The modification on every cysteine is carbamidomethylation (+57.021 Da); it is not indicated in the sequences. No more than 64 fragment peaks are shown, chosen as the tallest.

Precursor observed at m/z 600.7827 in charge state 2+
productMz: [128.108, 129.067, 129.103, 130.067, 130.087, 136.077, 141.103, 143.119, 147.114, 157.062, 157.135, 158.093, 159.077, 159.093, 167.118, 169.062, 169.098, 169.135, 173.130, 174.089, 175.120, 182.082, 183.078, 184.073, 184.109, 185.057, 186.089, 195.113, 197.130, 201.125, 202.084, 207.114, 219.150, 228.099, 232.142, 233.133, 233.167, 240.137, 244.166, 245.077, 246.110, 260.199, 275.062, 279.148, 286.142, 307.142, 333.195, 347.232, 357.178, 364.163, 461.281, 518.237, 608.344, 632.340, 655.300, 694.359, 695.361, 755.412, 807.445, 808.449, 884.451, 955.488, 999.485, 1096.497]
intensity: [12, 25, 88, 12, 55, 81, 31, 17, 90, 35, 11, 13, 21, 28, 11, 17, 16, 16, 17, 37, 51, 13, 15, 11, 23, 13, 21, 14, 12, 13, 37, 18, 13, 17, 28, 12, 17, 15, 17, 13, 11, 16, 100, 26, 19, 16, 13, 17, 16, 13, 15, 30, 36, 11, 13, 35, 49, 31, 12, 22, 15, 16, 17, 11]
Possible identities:
#1 NSDEFFNSIK - 99%
Formula: C53H77N13O19
Theoretical neutral mass: 1199.5459 Da
Error: +4.1 ppm
Matched intensity: 31%
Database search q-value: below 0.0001
From protein: Serpin-28 (100272192, C0J8H7)
Residues: 225-234
Order not fixed by the main ion series: N1-S2
Peak annotations: y1-H2O (129.103), y1-NH3 (130.087), y1 (147.114), a2 (174.089), b2-H2O (184.073), b2-NH3 (185.057), b2 (202.084), y2 (260.199), y3 (347.232), y4 (461.281), y5 (608.344), y6 (755.412), y7 (884.451), y8 (999.485)

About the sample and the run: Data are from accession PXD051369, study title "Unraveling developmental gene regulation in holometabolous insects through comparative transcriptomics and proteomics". Sampled organism(s): Bombyx mori. Conditions of this sample: material: whole animal; time: egg, freshly laid (white); stage: egg. The digesting enzyme was trypsin. Spectra from Orbitrap Exploris 480, fragmentation method HCD.